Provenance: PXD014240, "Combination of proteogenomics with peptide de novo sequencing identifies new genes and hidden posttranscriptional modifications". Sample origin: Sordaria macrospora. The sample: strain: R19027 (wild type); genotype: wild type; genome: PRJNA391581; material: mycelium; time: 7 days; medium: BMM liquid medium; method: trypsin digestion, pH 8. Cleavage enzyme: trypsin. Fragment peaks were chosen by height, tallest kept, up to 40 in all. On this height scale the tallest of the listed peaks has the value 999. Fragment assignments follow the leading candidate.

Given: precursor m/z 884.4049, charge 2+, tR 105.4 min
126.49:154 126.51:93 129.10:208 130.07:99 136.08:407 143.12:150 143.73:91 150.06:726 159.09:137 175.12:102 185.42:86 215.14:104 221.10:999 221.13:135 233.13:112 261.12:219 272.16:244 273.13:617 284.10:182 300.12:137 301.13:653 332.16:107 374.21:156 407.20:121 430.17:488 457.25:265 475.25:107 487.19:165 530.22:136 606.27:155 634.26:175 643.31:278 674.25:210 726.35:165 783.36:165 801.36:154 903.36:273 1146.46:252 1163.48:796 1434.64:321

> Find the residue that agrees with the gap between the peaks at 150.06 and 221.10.
Peak-to-peak difference 71.04; matches alanine (A), residue mass 71.04.

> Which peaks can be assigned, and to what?
immonium Y at 136.08 | y1 at 150.06 | immonium W at 159.09 | int(LT) at 215.14 | y2 at 221.10 | int(PY-CO) at 233.13 | int(PY) at 261.12 | int(LTG) at 272.16 | a2 at 273.13 | b2-NH3 at 284.10 | b2 at 301.13 | int(PYL) at 374.21 | b3 at 430.17 | int(PYLT) at 475.25 | b4 at 487.19 | a5 at 606.27 | b5 at 634.26 | b6-NH3 at 674.25 | b8 at 903.36 | b10-NH3 at 1146.46 | b10 at 1163.48 | b13 at 1434.64

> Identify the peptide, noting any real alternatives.
NWEGFGPDPYLTGIAM - high

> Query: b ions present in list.
b2, b3, b4, b5, b8, b10 and b13.